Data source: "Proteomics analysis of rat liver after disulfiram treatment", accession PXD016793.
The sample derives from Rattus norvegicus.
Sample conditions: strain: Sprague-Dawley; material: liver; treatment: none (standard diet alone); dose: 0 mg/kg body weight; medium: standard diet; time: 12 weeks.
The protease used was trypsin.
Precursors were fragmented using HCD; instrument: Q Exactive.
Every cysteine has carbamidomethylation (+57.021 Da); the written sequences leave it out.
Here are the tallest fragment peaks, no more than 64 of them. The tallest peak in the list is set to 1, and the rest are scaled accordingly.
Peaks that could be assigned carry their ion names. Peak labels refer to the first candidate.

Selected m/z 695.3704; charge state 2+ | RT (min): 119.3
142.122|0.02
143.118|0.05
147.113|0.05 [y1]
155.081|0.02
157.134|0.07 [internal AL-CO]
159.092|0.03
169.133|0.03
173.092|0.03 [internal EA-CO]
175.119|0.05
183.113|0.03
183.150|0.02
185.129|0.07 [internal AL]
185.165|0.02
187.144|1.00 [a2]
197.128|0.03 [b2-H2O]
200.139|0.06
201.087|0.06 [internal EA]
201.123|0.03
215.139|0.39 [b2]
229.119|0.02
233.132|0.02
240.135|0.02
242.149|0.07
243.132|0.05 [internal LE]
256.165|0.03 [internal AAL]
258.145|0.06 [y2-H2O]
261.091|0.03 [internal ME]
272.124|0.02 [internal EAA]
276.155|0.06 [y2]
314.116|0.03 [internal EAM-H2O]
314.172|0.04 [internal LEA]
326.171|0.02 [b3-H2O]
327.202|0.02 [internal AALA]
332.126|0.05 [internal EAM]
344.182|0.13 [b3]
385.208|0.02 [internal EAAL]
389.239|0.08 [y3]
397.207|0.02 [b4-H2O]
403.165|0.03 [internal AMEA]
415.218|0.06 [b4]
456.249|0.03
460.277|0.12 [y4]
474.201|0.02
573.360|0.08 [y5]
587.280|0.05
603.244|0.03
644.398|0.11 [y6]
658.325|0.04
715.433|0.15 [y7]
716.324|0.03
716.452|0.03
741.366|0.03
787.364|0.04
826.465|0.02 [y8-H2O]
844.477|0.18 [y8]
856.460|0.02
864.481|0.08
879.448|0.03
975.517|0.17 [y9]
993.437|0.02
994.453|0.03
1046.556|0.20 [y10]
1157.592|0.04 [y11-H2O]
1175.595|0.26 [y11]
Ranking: {"TLEAMEAALALEK": "near certain, 99%"}
Mods: none; Elemental formula: C60H104N14O21S; Share of listed intensity explained: 79%; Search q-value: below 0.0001; Order not shown by the fragments: T1-L2